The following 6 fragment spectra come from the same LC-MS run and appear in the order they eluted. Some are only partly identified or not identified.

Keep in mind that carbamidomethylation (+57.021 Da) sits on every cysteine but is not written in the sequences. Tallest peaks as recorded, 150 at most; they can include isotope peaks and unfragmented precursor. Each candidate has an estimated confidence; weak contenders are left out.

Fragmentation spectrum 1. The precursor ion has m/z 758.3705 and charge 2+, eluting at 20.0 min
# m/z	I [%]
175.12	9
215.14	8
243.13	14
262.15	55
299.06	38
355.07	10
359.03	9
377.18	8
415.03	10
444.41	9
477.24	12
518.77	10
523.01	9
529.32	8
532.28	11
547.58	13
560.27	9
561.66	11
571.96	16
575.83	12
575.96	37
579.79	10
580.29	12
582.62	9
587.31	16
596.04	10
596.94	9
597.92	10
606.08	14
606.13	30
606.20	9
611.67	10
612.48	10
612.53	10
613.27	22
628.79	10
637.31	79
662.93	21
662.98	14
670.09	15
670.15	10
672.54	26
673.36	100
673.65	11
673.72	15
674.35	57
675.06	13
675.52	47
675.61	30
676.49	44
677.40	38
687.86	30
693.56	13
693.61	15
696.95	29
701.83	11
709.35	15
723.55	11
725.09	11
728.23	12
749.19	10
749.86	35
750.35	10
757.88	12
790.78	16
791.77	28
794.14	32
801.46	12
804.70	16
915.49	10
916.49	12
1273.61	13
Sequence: LENNEN(deam)KPVTNSR
Confidence: 0.60
Not ruled out: LEN(deam)NENKPVTNSR - 0.20; LENN(deam)ENKPVTNSR - 0.10
Labelled peaks, taking the likeliest candidate:
175.12 y1
215.14 a2
243.13 b2
262.15 y2
477.24 y4
580.29 y10^2
637.31 y11^2
673.36 y6
701.83 y12^2
749.86 precursor-NH3^2
750.35 precursor-NH3^2+i
801.46 y7
916.49 y8
1273.61 y11

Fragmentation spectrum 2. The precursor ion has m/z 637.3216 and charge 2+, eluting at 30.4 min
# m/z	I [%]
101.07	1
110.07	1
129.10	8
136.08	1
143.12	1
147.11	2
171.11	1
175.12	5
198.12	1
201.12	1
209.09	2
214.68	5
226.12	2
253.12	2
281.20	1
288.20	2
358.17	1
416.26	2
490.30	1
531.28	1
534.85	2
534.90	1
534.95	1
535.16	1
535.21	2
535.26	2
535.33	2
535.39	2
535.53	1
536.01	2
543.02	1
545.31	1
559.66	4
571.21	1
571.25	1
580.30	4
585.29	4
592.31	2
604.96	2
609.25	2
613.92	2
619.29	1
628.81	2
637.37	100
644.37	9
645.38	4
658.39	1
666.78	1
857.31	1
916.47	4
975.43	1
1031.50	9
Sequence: NKDEEIQ(deam)QLR
Confidence: 0.90
Not ruled out: NKDEEIQQ(deam)LR - 0.10
Labelled peaks, taking the likeliest candidate:
101.07 Q immonium
175.12 y1
226.12 b2-NH3
288.20 y2
358.17 b3
416.26 y3
545.31 y4
580.30 y9^2
628.81 precursor-NH3^2
658.39 y5
916.47 y7
1031.50 y8

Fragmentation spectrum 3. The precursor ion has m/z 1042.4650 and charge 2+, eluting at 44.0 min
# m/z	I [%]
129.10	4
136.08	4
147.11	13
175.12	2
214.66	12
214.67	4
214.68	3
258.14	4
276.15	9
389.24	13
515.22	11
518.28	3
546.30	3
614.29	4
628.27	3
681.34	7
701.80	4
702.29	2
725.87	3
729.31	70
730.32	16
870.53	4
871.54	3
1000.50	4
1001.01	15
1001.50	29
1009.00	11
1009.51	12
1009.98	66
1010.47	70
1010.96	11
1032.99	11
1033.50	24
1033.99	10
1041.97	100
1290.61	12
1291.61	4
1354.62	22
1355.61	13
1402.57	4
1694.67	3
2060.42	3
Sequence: RNEDVDPM(ox)AASAEYELEK as its M+1 isotope
Confidence: 0.90
Not ruled out: nothing close
Labelled peaks:
129.10 y1-H2O
136.08 Y immonium
147.11 y1
258.14 y2-H2O
276.15 y2
389.24 y3
515.22 b4
518.28 y4
614.29 b5
628.27 b12-H2O^2
681.34 y5
701.80 b13^2
702.29 b13^2+i
729.31 b6
730.32 b6+i
1041.97 precursor^2
1290.61 y12-CH4SO
1291.61 y12-CH4SO+i
1354.62 y12
1402.57 b13
1694.67 b15

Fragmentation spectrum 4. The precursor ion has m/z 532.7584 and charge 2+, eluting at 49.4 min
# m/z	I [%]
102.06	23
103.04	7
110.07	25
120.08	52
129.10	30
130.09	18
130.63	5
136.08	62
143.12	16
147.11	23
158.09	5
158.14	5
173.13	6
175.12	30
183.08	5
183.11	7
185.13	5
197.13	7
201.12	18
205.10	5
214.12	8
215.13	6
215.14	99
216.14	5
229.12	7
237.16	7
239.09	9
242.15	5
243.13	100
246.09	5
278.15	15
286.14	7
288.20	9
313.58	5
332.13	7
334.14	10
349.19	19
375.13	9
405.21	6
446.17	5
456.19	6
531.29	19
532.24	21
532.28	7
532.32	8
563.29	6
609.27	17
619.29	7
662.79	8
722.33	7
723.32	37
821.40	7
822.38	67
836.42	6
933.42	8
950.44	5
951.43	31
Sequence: LEVNMQ(deam)AMK
Confidence: 0.90
Not ruled out: LEVN(deam)MQAMK - 0.05
Labelled peaks, taking the likeliest candidate:
102.06 E immonium
129.10 y1-H2O
130.09 y1-NH3
147.11 y1
201.12 internal EV-CO
214.12 internal VN
215.14 a2
216.14 a2+i
229.12 internal EV
243.13 b2
246.09 internal NM
278.15 y2
332.13 internal MQ(deam)A
349.19 y3
375.13 internal NMQ(deam)
446.17 internal NMQ(deam)A
609.27 y5
723.32 y6
822.38 y7
933.42 y8-H2O
951.43 y8

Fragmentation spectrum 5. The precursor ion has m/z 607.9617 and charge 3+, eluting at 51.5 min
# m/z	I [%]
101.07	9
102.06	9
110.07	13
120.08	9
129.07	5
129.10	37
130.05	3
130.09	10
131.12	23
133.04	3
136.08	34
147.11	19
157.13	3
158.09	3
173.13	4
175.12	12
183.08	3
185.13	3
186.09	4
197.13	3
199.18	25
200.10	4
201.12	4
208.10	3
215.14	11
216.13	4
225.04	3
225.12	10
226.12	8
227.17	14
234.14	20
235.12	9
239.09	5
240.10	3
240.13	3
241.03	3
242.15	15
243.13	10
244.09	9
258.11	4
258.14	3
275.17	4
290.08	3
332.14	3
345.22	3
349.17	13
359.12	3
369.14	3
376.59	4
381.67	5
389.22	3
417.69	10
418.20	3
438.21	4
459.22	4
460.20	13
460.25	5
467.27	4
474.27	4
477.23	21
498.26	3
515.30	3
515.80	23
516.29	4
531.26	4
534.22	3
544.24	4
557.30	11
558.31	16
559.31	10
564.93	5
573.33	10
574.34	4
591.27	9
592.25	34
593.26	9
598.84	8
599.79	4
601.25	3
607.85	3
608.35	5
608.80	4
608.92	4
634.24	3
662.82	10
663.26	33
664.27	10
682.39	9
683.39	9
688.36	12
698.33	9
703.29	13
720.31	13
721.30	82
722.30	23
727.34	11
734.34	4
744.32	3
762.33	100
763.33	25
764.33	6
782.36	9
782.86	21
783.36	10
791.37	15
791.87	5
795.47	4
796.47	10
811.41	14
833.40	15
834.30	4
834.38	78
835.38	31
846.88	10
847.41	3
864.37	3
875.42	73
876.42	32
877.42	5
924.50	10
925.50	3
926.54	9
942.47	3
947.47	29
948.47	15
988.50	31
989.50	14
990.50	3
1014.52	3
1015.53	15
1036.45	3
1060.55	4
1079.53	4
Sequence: KM(ox)EEEVLLLEDQN(deam)SK
Confidence: 0.99
Not ruled out: nothing close
Labelled peaks:
101.07 Q immonium
102.06 E immonium
129.10 y1-H2O
130.09 y1-NH3
147.11 y1
199.18 internal LL-CO
215.14 internal LE-CO
216.13 y2-H2O
225.12 internal LE-H2O
227.17 internal LL
234.14 y2
243.13 internal LE
244.09 internal DQ
332.14 b5^2
349.17 y3
359.12 internal DQN(deam)
381.67 b6^2
417.69 y7^2
418.20 y7^2+i
438.21 b7^2
459.22 y4-H2O
460.20 y4-NH3
477.23 y4
534.22 b4
592.25 y5
593.26 y5+i
663.26 b5
664.27 b5+i
698.33 b6-CH4SO
703.29 y6-H2O
721.30 y6
722.30 y6+i
734.34 a6
744.32 b6-H2O
762.33 b6
763.33 b6+i
764.33 b6+2i
811.41 b7-CH4SO
834.38 y7
835.38 y7+i
875.42 b7
876.42 b7+i
877.42 b7+2i
924.50 b8-CH4SO
925.50 b8-CH4SO+i
947.47 y8
948.47 y8+i
988.50 b8
989.50 b8+i
990.50 b8+2i
1060.55 y9

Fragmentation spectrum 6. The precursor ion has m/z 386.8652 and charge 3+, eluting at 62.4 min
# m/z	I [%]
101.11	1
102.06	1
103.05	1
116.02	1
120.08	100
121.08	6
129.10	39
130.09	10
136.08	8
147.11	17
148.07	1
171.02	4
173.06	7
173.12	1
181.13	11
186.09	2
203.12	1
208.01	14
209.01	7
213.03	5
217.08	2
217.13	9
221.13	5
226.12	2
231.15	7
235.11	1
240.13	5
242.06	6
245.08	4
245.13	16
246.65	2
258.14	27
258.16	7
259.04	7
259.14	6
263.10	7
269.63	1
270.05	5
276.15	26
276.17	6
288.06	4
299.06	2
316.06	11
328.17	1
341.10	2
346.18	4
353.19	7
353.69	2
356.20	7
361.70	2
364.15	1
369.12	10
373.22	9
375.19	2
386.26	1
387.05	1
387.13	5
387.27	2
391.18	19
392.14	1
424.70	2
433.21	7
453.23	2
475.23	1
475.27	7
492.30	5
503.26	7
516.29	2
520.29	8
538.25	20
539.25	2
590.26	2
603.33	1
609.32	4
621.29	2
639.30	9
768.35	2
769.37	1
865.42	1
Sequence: KFPFTFDEK
Confidence: 0.99
Not ruled out: nothing close
Labelled peaks:
101.11 a1
102.06 E immonium
120.08 F immonium
121.08 F immonium+i
129.10 y1-H2O
130.09 y1-NH3
147.11 y1
217.08 internal DE-CO
217.13 internal FP-CO
235.11 internal FD-CO
245.08 internal DE
245.13 internal FP
258.14 y2-H2O
258.16 b2-H2O
259.14 b2-NH3
263.10 internal FD
269.63 y4^2
276.15 y2
276.17 b2
328.17 internal PFT-H2O
346.18 internal PFT
356.20 b3-NH3
364.15 internal TFD
373.22 b3
391.18 y3
392.14 internal FDE
492.30 a4
503.26 b4-NH3
520.29 b4
538.25 y4
539.25 y4+i
603.33 b5-H2O
621.29 y5-H2O
639.30 y5
768.35 y6-H2O
865.42 b7-H2O

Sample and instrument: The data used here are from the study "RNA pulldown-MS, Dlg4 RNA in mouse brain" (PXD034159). Organism(s): Mus musculus. Sample details: material: brain lysate; extract: RNA pulldown eluate (biotin elution). The sample was digested using trypsin. The mass spectrometer used for acquisition was Q Exactive HF.